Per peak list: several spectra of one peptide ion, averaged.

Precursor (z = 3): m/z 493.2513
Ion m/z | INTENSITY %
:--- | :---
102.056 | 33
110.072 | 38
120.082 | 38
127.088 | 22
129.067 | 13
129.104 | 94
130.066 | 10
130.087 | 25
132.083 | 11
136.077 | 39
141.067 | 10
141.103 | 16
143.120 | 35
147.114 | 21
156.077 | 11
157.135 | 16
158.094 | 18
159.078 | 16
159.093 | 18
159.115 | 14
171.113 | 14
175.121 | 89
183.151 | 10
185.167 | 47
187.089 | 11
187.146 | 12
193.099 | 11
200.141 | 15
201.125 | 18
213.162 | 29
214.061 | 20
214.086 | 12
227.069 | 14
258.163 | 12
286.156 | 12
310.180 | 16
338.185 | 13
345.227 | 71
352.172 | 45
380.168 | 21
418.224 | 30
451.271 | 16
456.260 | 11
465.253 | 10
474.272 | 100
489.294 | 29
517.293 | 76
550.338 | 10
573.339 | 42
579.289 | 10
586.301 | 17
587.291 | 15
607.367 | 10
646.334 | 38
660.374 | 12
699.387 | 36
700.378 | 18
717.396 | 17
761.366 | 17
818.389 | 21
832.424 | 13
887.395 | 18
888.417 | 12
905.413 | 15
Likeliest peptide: [+57.0215]-RFGVEDGSVEGLR
Reliability: 99%
Mods: carbamidomethylation on the N-terminus
Molecular formula: C62H100N20O22
Calculated monoisotopic mass: 1476.7321 Da
Matched intensity: 48%
Backbone bonds with an ion: 9 of 12
Protein: Trigger factor (tig, P0A850)
Location: 255-267
Assignments:
474.272	y(4)
175.121	y(1)
517.293	b(4)
345.227	y(3)
573.339	y(5)
120.082	imm. F
646.334	b(5)
699.387	y(7)-H2O
143.120	GL-CO internal
102.056	imm. E
418.224	b(3)
489.294	a(4)
818.389	b(7)
158.094	y(1)-NH3
717.396	y(7)
761.366	b(6)
905.413	b(8)
171.113	GL internal
832.424	y(8)
660.374	y(6)
456.260	y(4)-H2O

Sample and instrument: Sample species: Escherichia coli. Method used for fragmentation: HCD.